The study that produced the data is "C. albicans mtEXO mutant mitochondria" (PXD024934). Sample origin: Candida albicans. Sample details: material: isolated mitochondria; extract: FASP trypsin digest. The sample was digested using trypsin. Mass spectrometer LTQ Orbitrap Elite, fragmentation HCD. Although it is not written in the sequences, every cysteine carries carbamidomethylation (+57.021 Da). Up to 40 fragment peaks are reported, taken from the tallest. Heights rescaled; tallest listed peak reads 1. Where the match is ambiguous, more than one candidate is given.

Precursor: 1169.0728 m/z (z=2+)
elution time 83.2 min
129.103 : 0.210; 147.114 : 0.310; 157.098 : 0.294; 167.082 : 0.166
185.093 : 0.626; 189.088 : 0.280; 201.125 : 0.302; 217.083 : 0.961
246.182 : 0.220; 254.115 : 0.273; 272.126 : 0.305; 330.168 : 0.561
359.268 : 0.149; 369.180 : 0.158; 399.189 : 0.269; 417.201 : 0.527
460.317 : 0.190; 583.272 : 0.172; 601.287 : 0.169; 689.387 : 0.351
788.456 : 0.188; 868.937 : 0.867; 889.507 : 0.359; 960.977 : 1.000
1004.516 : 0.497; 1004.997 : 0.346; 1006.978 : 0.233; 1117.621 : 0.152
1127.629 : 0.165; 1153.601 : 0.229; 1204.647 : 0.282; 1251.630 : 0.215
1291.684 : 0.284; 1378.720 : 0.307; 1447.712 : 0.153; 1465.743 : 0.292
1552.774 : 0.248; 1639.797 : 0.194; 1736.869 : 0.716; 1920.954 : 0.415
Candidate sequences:
1) SELSPSPSSSSSSLDTVNDTLVK: 99%
Theoretical neutral mass: 2336.1231 Da
Mass error: +3.4 ppm
Intensity explained: 87%
From protein: Mitochondrial aspartate-glutamate transporter AGC1 (AGC1, Q5AL11)
Residues: 671-693
Order taken from the database: S1-E2, P5-S6, L14-D15, N18-D19
Peak identities:
129.10  y1-H2O
147.11  y1
157.10  int SP-CO
167.08  int SP-H2O
185.09  int SP
189.09  a2
201.13  int LS
217.08  b2
246.18  y2
254.12  int SPS-H2O
272.13  int SPS
330.17  b3
359.27  y3
369.18  int SPSP
399.19  b4-H2O
417.20  b4
460.32  y4
583.27  b6-H2O
601.29  b6
689.39  y6
788.46  y7
868.94  y17(2+)
889.51  y8
960.98  y19(2+)
1117.62  y10
1204.65  y11
1291.68  y12
1378.72  y13
1465.74  y14
1552.77  y15
1639.80  y16
1736.87  y17
1920.95  y19